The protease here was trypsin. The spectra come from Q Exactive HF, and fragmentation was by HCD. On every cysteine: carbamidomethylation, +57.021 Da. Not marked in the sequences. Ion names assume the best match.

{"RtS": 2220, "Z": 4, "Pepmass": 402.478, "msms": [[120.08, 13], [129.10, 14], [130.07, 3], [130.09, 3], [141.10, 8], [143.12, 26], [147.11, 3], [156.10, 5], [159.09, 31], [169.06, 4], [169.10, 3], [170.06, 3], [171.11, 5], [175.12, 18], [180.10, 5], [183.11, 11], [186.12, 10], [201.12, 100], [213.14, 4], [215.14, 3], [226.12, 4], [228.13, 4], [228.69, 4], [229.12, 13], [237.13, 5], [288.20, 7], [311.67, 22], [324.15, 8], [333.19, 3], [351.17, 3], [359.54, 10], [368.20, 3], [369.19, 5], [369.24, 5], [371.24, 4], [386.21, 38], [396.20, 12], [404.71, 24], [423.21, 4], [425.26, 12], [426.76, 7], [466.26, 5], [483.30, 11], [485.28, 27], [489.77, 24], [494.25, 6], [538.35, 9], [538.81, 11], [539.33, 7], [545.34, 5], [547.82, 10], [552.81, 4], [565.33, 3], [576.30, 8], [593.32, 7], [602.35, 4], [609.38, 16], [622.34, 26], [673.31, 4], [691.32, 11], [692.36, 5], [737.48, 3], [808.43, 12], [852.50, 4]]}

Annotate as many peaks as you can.
169.06,b2-H2O
175.12,y1
213.14,y3²⁺
288.20,y2
369.24,y6²⁺
425.26,y3
426.76,y7²⁺
483.30,y8²⁺
538.35,y4
538.81,y9-H2O²⁺
547.82,y9²⁺
609.38,y5
737.48,y6
852.50,y7

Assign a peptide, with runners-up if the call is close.
- EGLNVELDKAIHLR (prob. 99%)

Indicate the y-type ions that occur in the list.
y1, y2, y3, y4, y5, y6, y7, y8 and y9.

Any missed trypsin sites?
Missed after K9; count 1.

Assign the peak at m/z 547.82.
The ion y9²⁺ accounts for m/z 547.82: the last 9 residues (ELDKAIHLR), charge 2+.